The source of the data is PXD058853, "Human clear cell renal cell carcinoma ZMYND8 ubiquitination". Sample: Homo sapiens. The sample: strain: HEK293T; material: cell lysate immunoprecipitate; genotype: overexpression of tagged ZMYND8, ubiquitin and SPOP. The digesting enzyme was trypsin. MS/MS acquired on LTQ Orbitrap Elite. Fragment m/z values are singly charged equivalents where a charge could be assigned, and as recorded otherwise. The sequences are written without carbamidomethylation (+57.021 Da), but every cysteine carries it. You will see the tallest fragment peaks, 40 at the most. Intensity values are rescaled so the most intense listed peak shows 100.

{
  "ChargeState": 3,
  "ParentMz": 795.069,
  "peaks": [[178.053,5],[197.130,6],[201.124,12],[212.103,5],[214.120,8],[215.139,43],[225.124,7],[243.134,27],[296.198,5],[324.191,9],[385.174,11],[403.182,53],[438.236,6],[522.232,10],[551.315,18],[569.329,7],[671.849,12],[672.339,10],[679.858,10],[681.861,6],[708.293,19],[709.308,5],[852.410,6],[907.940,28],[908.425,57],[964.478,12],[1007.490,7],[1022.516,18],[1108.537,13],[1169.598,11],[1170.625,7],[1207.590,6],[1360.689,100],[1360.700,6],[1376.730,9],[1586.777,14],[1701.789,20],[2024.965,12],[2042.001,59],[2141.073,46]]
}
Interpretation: ELVNLIDNHQVTVISGETGCGK
Match confidence: 99%
Calculated monoisotopic mass: 2382.1849 Da; Matched intensity: 63%; Source protein: ATP-dependent DNA/RNA helicase DHX36 (DHX36, Q9H2U1); Position in protein: 215-236; Species: Homo sapiens; Precursor neutral mass: 2382.185 Da
Ion assignments:
ion	m/z
int(VT)	201.124
int(VN)	214.120
a2	215.139
b2-H2O	225.124
b2	243.134
b3-H2O	324.191
b4-H2O	438.236
y5	522.232
b5-H2O	551.315
b5	569.329
b12-H2O(2+)	679.858
y7	708.293
y17(2+)	907.940
y9	908.425
y18(2+)	964.478
y10	1007.490
y11	1108.537
y12	1207.590
b12	1376.730
y15	1586.777
y16	1701.789
y19-NH3	2024.965
y19	2042.001
y20	2141.073